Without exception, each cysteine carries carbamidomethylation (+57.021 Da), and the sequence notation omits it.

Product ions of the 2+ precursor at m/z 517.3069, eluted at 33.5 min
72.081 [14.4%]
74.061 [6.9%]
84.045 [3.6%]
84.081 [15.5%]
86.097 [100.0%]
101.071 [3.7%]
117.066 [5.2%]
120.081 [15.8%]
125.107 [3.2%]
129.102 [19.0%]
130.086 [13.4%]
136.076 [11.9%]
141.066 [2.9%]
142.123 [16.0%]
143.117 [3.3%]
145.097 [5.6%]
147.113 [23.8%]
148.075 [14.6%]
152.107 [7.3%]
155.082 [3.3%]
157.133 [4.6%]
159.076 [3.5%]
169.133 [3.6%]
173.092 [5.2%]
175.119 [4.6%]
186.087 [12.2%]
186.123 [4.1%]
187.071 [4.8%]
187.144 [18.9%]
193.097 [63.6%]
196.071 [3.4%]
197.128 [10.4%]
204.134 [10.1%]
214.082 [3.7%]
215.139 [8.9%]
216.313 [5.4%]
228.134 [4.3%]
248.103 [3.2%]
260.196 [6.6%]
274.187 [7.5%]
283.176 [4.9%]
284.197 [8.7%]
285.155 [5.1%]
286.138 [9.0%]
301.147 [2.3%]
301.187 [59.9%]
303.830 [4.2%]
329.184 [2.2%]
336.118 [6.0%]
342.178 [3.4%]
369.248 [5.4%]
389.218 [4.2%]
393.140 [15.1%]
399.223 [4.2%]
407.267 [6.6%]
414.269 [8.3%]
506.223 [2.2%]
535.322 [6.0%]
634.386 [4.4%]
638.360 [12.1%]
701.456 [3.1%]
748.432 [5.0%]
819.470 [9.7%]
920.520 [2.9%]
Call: LTANVQFIK
Confidence: high
Mods: none
Molecular formula: C48H80N12O13
Theoretical neutral mass: 1032.5968 Da
Bond coverage: 8 of 8
Protein: N-acylethanolamine-hydrolyzing acid amidase (Naaa, Q9D7V9)
Residues: 160-168
Protein's organism: Mus musculus
Matched peaks:
- 147.113: y1
- 260.196: y2
- 407.267: y3
- 535.322: y4
- 634.386: y5
- 748.432: y6
- 819.470: y7
- 920.520: y8
- 215.139: b2
- 129.102: y1-18
- 130.086: y1-17
- 197.128: b2-18
- 187.144: a2
- 285.155: internal ANV
- 342.178: internal NVQ
- 389.218: internal QFI
- 72.081: immonium V
- 74.061: immonium T
- 84.045: immonium Q-17
- 84.081: immonium K-17
- 86.097: immonium L/I
- 101.071: immonium Q
- 120.081: immonium F

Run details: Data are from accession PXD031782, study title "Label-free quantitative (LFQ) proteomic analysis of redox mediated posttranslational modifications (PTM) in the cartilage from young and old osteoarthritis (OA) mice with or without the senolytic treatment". Sample from Mus musculus. Experimental condition: strain: C57BL/6; material: knee joint cartilage; health: osteoarthritis (anterior cruciate ligament transection). Proteins were cut into peptides with trypsin. Acquisition instrument: Q Exactive HF.